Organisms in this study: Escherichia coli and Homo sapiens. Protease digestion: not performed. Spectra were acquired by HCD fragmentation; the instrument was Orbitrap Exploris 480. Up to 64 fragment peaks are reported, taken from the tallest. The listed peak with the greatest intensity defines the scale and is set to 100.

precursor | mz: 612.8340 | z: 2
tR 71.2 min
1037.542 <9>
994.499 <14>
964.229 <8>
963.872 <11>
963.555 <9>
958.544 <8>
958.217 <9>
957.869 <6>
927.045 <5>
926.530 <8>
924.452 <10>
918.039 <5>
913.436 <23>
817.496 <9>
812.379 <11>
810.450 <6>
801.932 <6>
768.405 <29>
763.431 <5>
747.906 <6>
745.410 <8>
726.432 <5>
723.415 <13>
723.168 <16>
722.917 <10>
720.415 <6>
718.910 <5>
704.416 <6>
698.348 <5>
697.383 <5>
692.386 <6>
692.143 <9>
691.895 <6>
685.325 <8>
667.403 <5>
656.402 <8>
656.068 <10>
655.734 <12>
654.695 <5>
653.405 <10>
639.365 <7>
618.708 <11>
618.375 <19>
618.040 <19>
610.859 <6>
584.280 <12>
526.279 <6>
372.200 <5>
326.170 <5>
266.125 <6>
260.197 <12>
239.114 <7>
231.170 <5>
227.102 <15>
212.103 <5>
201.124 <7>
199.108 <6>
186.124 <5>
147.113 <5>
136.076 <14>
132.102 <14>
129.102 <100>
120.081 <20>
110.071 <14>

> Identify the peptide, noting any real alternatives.
HQLFLEPEVL
Confidence: near certain

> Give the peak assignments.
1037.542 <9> unknown
994.499 <14> b8
964.229 <8> unknown
963.872 <11> unknown
963.555 <9> unknown
958.544 <8> unknown
958.217 <9> unknown
957.869 <6> unknown
927.045 <5> unknown
926.530 <8> unknown
924.452 <10> unknown
918.039 <5> unknown
913.436 <23> unknown
817.496 <9> unknown
812.379 <11> unknown
810.450 <6> unknown
801.932 <6> unknown
768.405 <29> b6
763.431 <5> unknown
747.906 <6> unknown
745.410 <8> unknown
726.432 <5> unknown
723.415 <13> unknown
723.168 <16> unknown
722.917 <10> unknown
720.415 <6> unknown
718.910 <5> unknown
704.416 <6> unknown
698.348 <5> unknown
697.383 <5> unknown
692.386 <6> unknown
692.143 <9> unknown
691.895 <6> unknown
685.325 <8> unknown
667.403 <5> unknown
656.402 <8> unknown
656.068 <10> unknown
655.734 <12> unknown
654.695 <5> unknown
653.405 <10> unknown
639.365 <7> b5
618.708 <11> unknown
618.375 <19> unknown
618.040 <19> unknown
610.859 <6> unknown
584.280 <12> unknown
526.279 <6> b4
372.200 <5> unknown
326.170 <5> unknown
266.125 <6> b2
260.197 <12> unknown
239.114 <7> unknown
231.170 <5> y2
227.102 <15> unknown
212.103 <5> unknown
201.124 <7> unknown
199.108 <6> unknown
186.124 <5> unknown
147.113 <5> unknown
136.076 <14> unknown
132.102 <14> y1
129.102 <100> unknown
120.081 <20> immonium F
110.071 <14> immonium H

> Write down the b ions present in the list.
b2, b4, b5, b6 and b8.